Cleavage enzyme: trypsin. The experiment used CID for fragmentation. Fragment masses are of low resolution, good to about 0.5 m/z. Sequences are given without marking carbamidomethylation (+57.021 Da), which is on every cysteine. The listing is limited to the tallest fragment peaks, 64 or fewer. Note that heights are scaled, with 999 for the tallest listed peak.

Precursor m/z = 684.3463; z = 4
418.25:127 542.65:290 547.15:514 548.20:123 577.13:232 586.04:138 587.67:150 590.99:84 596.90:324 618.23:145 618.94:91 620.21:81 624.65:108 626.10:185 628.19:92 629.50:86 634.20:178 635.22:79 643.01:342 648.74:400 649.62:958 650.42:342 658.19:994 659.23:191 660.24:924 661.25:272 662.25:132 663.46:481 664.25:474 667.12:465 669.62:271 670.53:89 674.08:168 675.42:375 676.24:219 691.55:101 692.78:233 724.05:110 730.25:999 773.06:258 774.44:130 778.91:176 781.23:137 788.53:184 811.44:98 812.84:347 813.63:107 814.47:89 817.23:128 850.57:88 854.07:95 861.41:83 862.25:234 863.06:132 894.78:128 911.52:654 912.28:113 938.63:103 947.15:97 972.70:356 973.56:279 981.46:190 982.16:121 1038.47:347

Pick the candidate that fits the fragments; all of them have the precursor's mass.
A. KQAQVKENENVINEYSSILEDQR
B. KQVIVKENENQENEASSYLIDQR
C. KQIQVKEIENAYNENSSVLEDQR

Choose A, KQAQVKENENVINEYSSILEDQR. Series b and y, matched ions: 19 for A, 9 for B and 11 for C.

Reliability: 98%
Peaks accounted for:
418.25,y3
547.15,y4
548.20,y4 13C
596.90,b15^3
660.24,y5
661.25,y5 13C
691.55,b12^2
730.25,b19^3
812.84,b14^2
981.46,b17^2
1038.47,b18^2 or b9-NH3